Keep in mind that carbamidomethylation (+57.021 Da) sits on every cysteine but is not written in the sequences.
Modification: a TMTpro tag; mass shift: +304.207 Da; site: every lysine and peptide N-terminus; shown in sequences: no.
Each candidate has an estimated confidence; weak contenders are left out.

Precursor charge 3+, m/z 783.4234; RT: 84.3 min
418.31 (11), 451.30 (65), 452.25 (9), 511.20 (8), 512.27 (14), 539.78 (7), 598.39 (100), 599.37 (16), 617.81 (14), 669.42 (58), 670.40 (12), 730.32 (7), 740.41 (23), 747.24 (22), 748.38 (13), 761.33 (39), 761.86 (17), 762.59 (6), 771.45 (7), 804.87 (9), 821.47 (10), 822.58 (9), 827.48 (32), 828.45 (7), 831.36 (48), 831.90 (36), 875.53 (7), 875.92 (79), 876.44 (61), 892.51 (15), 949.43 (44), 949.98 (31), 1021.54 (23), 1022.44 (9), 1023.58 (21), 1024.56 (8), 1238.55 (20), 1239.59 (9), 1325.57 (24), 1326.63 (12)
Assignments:
* 451.30 = y1
* 598.39 = y2
* 669.42 = y3
* 740.41 = y4
* 827.48 = y5
* 1023.58 = y7
* 512.27 = y7^2+
* 418.31 = b1
* 821.47 = b5
* 892.51 = b6
* 1021.54 = b7
* 539.78 = b8^2+
* 1238.55 = b9
* 1325.57 = b10
* 761.33 = b12^2+
* 804.87 = b13^2+
* 875.92 = b15^2+
* 949.43 = b16^2+
* 875.53 = b6-NH3
* 831.36 = b14-H2O^2+
* 452.25 = y1 isotope
* 599.37 = y2 isotope
* 670.40 = y3 isotope
* 1022.44 = b7 isotope
* 1024.56 = y7 isotope
* 1239.59 = b9 isotope
* 1326.63 = b10 isotope
Rank 1: IFGAQAEGCSPVSAAFK (99%)
PTMs: only the fixed ones | Chemical formula: C93[13C]14H168N22[15N]4O30S | Theoretical neutral mass: 2347.2491 Da | Mass error: -0.3 ppm | Bond coverage: 12 of 16 | Precursor neutral mass: 2347.248 Da

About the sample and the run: Taxonomy: Streptomyces formicae. Sample conditions: material: whole-cell biomass; medium: SFM agar; time: 5 days growth. Digestion protease: trypsin. These are CID spectra acquired on Orbitrap Eclipse. Low-resolution MS/MS; allow 0.5 m/z on fragment masses.